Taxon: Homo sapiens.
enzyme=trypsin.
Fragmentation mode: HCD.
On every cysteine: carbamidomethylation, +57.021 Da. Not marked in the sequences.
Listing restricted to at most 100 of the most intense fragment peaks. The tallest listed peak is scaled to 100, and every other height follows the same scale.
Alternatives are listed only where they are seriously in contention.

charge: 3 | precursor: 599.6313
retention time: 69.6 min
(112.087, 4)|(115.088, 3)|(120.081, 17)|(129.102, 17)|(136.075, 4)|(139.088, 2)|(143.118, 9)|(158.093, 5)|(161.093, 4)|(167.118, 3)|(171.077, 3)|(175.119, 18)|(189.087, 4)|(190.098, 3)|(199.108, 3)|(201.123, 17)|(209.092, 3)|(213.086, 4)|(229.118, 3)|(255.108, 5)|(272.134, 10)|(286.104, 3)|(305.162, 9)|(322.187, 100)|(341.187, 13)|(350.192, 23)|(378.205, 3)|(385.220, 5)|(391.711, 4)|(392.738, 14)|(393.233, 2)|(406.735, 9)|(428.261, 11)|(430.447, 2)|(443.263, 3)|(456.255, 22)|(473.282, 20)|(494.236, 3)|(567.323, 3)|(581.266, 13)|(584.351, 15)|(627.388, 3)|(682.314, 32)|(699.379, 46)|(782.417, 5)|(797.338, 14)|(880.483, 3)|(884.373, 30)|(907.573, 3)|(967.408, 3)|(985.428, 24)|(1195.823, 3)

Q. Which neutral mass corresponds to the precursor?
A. With 1.00728 as the proton mass, (m/z − 1.00728) × 3 = 1795.872 Da.

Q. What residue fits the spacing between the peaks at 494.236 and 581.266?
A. The separation is 87.030, consistent with serine (S) at residue mass 87.032.

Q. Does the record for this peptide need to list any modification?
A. None to report.

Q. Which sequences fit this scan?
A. RDLAKDITSDTSGDFR
Probability correct: 99%

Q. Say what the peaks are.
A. 112.087 (Imm-R-NH3), 120.081 (Imm-F), 158.093 (y1-NH3+), 161.093 (TS-CO internal), 171.077 (TS-H2O internal), 175.119 (y1+), 189.087 (TS internal), 201.123 (DL-CO internal), 229.118 (DL internal), 255.108 (b2-NH3+), 272.134 (b2+), 305.162 (y2-NH3+), 322.187 (y2+), 341.187 (b6-H2O++), 350.192 (b6++), 385.220 (b3+), 406.735 (b7++), 428.261 (a4+), 456.255 (b4+), 494.236 (y4+), 567.323 (b5-NH3+), 581.266 (y5+), 584.351 (b5+), 682.314 (y6+), 699.379 (b6+), 797.338 (y7+), 884.373 (y8+), 967.408 (y9-H2O+), 985.428 (y9+)

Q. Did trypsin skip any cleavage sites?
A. 2: after R1 and K5.

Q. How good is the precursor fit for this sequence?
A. Calculated m/z 599.6306 implies an error of +1.1 ppm.